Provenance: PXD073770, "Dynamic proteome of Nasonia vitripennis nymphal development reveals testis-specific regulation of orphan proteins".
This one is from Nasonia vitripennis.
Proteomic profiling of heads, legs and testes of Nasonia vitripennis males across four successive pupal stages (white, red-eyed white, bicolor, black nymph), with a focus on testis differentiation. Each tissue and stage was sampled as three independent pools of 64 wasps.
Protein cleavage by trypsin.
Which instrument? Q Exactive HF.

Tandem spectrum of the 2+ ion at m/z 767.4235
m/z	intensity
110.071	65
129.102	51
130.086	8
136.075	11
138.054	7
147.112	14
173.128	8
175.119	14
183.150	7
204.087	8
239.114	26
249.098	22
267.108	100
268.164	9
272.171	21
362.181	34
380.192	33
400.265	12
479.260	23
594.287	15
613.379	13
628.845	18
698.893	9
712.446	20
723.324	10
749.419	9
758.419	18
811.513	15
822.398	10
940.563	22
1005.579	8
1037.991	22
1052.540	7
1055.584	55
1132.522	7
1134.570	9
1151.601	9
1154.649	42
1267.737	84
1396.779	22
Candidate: HELVDEVVNVKPR (secure)
Modified residues: none
Calculated mass: 1532.8311 Da
Matched intensity: 77%
Bonds covered: 11 of 12
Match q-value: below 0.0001
Stretches of unproven order: N9-V10
Labelled peaks:
175.119  y1
272.171  y2
400.265  y3
613.379  y5
712.446  y6
811.513  y7
940.563  y8
1055.584  y9
1154.649  y10
1267.737  y11
1396.779  y12
698.893  y12 2+
267.108  b2
380.192  b3
479.260  b4
594.287  b5
723.324  b6
822.398  b7
1134.570  b10
249.098  b2-H2O
362.181  b3-H2O
239.114  a2
758.419  prec-H2O 2+
110.071  H immonium